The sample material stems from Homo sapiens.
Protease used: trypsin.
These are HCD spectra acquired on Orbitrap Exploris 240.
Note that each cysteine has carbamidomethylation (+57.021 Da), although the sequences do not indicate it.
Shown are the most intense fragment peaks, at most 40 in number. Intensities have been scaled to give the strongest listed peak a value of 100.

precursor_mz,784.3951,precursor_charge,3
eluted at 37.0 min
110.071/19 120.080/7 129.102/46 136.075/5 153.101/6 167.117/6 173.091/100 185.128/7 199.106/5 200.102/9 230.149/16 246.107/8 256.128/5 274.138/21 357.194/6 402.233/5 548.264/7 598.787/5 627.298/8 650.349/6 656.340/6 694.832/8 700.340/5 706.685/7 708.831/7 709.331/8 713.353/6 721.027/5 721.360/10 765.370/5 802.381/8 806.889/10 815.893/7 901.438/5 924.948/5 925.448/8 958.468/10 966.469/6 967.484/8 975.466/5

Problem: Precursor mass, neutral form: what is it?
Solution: Neutral mass: 2350.163 Da; formula: (m/z − 1.00728) × 3.

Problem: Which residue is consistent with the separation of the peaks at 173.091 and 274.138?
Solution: A difference of 101.047 is observed; it matches threonine (T), residue mass 101.048.

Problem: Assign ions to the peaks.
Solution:
* 173.09 = y_2
* 274.14 = y_3
* 402.23 = y_4
* 246.11 = b_3
* 802.38 = b_8
* 901.44 = b_9
* 958.47 = b_10
* 548.26 = b_11++
* 598.79 = b_12++
* 627.30 = b_13++
* 708.83 = b_14++
* 765.37 = b_15++
* 815.89 = b_16++
* 924.95 = b_18++
* 975.47 = b_19++
* 256.13 = y_3-H2O
* 806.89 = b_16-H2O++
* 966.47 = b_19-H2O++
* 199.11 = internal TP
* 230.15 = internal TK
* 357.19 = internal PMK
* 656.34 = internal PMKEAV
* 110.07 = H immonium
* 120.08 = F immonium
* 136.08 = Y immonium
* 709.33 = b_14++ isotope
* 925.45 = b_18++ isotope

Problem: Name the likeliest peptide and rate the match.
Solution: SGTPMKEAVGHTGYLTFATKTPG
Conf.: 0.99

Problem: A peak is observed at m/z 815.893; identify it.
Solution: Peak m/z 815.893 -> b_16++: the first 16 residues (SGTPMKEAVGHTGYLT), charge 2+.

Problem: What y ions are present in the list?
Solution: y2, y3 and y4.

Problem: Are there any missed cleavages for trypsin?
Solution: The count is 2, after K6 and K20.